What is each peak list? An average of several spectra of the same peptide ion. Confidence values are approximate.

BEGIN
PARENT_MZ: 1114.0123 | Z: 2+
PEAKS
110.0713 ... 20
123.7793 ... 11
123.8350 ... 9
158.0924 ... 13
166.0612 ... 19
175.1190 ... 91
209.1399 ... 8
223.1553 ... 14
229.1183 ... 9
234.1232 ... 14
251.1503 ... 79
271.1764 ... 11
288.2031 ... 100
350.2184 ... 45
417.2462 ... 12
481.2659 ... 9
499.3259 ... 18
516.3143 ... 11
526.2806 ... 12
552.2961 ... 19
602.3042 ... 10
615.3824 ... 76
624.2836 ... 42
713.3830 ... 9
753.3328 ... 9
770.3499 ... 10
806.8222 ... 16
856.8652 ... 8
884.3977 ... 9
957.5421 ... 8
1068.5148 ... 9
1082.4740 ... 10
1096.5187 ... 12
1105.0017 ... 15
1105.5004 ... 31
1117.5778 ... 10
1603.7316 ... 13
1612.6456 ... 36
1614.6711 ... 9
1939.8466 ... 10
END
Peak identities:
110.0713 → H immonium
158.0924 → y1-NH3
175.1190 → y1
223.1553 → a2
229.1183 → internal VE
251.1503 → b2
271.1764 → y2-NH3
288.2031 → y2
350.2184 → b3
417.2462 → y3
516.3143 → y4
615.3824 → y5
624.2836 → b5
713.3830 → y6-NH3
753.3328 → b6
806.8222 → b14^2
957.5421 → y9
1105.0017 → precursor-H2O^2
1105.5004 → precursor-NH3^2
1117.5778 → y10
1603.7316 → y14
1612.6456 → b14
Putative peptide: LHVHDENNEC[+57.0215]GIGDVVEIR with a sodium ion in place of a proton (+21.982 Da); the site is not settled, probability 0.99
From protein: Small ribosomal subunit protein uS17 (rpsQ, P0AG63)

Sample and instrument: Taxonomy: Escherichia coli. The method of fragmentation was HCD.